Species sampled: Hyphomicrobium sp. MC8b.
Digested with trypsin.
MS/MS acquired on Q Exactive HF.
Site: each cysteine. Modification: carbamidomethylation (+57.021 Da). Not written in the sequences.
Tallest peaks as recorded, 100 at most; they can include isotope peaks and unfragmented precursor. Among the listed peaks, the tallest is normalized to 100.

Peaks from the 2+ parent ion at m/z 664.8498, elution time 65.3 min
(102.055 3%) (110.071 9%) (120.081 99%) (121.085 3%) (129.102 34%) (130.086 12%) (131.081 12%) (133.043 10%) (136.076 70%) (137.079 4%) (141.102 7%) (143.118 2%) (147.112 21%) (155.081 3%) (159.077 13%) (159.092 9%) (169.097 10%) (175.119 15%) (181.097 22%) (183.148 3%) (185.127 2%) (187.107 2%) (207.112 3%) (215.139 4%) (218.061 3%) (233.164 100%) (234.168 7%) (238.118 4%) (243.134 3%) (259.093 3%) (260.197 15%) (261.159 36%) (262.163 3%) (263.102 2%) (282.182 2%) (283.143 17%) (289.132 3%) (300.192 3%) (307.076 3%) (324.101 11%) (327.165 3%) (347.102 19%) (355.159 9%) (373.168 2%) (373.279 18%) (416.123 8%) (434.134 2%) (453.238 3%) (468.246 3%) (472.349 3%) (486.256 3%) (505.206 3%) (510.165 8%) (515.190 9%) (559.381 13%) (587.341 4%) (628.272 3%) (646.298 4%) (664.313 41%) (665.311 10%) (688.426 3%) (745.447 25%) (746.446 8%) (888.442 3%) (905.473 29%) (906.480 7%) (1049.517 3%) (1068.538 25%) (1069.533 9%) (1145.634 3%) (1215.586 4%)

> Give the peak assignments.
147.112 is y1, 260.197 is y2, 373.279 is y3, 472.349 is y4, 559.381 is y5, 688.426 is y6, 745.447 is y7, 905.473 is y8, 453.238 is y8^2, 1068.538 is y9, 261.159 is b2, 129.102 is y1-H2O, 130.086 is y1-NH3, 888.442 is y8-NH3, 233.164 is a2, 169.097 is int SV-H2O, 187.107 is int SV, 218.061 is int CG, 282.182 is int SVL-H2O, 300.192 is int SVL, 324.101 is int YC, 347.102 is int CGE, 434.134 is int CGES, 510.165 is int YCGE, 102.055 is imm. E, 120.081 is imm. F, 133.043 is imm. C(cam), 136.076 is imm. Y, 121.085 is imm. F isotope, 137.079 is imm. Y isotope, 234.168 is a2 isotope, 262.163 is b2 isotope, 746.446 is y7 isotope, 906.480 is y8 isotope, 1069.533 is y9 isotope

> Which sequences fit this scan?
1. IFYCGESVLLK - near certain, 99%

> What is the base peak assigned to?
The signal at m/z 233.164 is annotated a2: the first 2 residues (IF), charge 1+, minus CO.

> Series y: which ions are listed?
y1, y2, y3, y4, y5, y6, y7, y8 and y9.

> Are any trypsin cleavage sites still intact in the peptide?
Zero.

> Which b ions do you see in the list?
b2.